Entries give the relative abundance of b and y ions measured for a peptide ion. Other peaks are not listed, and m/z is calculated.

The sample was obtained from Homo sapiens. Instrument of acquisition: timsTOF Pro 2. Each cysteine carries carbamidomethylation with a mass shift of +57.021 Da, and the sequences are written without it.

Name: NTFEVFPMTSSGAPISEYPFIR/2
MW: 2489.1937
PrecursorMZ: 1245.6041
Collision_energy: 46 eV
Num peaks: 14
363.166 999 b3
492.209 723 b4
532.324 964 y4
591.277 655 b5
695.388 517 y5
738.346 804 b6
824.430 126 y6
835.398 459 b7
911.462 562 y7
966.439 586 b8
1121.599 517 y9
1154.519 413 b10
1241.551 494 b11
1423.722 310 y13

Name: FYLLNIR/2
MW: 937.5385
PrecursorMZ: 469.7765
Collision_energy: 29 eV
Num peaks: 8
288.203 43 y2
311.139 61 b2
402.246 57 y3
424.223 13 b3
515.330 274 y4
628.414 999 y5
651.350 7 b5
791.477 235 y6

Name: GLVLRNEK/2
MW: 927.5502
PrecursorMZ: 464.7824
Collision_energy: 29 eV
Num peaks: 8
390.198 133 y3
539.366 218 b5
546.299 151 y4
653.409 232 b6
659.383 999 y5
758.452 659 y6
782.452 198 b7
871.536 83 y7

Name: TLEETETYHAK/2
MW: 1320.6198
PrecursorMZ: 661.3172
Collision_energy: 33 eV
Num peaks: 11
355.209 999 y3
473.224 618 b4
518.272 513 y4
619.320 421 y5
748.362 657 y6
804.362 434 b7
849.410 460 y7
978.453 631 y8
1104.484 342 b9
1107.495 749 y9
1175.521 683 b10

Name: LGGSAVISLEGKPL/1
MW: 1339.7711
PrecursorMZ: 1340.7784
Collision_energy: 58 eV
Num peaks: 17
357.250 566 y3
386.203 799 b5
485.272 566 b6
543.314 588 y5
598.356 522 b7
656.398 999 y6
685.388 477 b8
743.430 799 y7
798.472 633 b9
856.514 555 y8
927.515 921 b10
955.582 300 y9
984.536 733 b11
1112.631 766 b12
1113.651 566 y11
1209.684 599 b13
1227.694 122 y13

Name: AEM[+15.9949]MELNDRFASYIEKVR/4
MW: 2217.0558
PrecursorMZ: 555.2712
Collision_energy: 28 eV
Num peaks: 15
402.282 253 y3
404.240 999 y6++
479.163 507 b4
531.325 350 y4
608.205 455 b5
634.859 440 y10++
644.409 500 y5
692.373 485 y11++
706.303 507 b12++
749.394 470 y12++
805.936 425 y13++
807.472 194 y6
870.457 604 y14++
894.504 298 y7
935.978 179 y15++

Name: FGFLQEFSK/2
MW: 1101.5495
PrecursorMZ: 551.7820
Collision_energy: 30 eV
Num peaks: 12
205.097 127 b2
234.145 142 y2
352.166 274 b3
381.213 121 y3
465.250 92 b4
510.256 111 y4
593.308 86 b5
638.314 560 y5
722.351 42 b6
751.398 999 y6
898.467 196 y7
955.488 470 y8

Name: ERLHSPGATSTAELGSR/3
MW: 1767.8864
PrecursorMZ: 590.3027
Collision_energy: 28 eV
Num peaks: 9
262.151 932 y2
432.257 293 y4
604.805 999 b12++
617.307 346 y13++
669.326 946 b13++
733.384 906 y7
742.379 972 y15++
754.379 573 b15++
820.429 853 y16++

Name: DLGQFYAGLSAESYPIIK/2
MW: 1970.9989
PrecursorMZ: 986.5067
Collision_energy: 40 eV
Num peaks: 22
260.197 393 y2
373.281 296 y3
414.198 717 b4
470.334 634 y4
561.267 152 b5
633.397 572 y5
720.429 689 y6
724.330 558 b6
795.367 689 b7
849.472 999 y7
852.389 172 b8
920.509 558 y8
965.473 434 b9
1007.541 565 y9
1052.505 344 b10
1120.625 165 y10
1177.646 710 y11
1248.683 158 y12
1252.584 69 b12
1411.747 76 y13
1502.680 338 b14
1558.815 76 y14

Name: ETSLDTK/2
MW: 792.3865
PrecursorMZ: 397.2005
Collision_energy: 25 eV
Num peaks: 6
231.098 114 b2
248.160 392 y2
363.187 234 y3
476.271 450 y4
563.304 999 y5
664.351 267 y6

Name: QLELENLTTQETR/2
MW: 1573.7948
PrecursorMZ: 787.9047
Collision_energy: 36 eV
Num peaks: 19
242.150 210 b2
276.167 77 y2
371.193 475 b3
405.209 272 y3
484.277 237 b4
533.268 295 y4
613.319 999 b5
634.315 390 y5
727.362 195 b6
735.363 413 y6
840.446 234 b7
848.447 214 y7
941.494 122 b8
962.490 314 y8
1091.533 318 y9
1204.617 562 y10
1299.643 176 b11
1333.659 218 y11
1400.690 203 b12